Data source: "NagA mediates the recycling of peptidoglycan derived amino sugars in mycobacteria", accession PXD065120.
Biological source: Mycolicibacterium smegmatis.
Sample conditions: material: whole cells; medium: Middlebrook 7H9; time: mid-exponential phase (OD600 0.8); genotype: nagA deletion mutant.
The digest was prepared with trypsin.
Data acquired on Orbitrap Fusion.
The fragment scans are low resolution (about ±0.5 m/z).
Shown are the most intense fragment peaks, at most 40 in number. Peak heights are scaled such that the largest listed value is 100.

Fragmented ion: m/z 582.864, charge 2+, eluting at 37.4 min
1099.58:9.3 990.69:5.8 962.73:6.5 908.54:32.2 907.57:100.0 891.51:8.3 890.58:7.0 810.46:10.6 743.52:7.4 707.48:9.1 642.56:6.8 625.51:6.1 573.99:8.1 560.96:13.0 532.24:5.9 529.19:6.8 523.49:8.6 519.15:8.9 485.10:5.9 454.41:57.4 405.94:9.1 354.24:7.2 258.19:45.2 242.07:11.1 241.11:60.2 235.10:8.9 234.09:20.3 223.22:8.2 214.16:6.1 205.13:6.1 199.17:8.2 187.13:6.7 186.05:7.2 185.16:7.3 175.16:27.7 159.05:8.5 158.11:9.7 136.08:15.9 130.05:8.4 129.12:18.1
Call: TRPPAIALAVR, probability 0.99
Modified residues: none; Formula: C52H93N17O13; Monoisotopic mass: 1163.7139 Da; Bonds covered: 7 of 10; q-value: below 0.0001; Species: Mycolicibacterium smegmatis; Observed mass: 1163.713 Da; Order not fixed by the main ion series: P4-A5, I6-A7, L8-A9
Explained peaks:
175.16,y1
642.56,y6
810.46,y8
405.94,y8^2
907.57,y9
454.41,y9^2
532.24,y10^2
258.19,b2
707.48,b7
354.24,b7^2
891.51,b9
990.69,b10
158.11,y1-NH3
625.51,y6-NH3
890.58,y9-NH3
241.11,b2-NH3
962.73,a10
573.99,prec-H2O^2
908.54,y9 M+1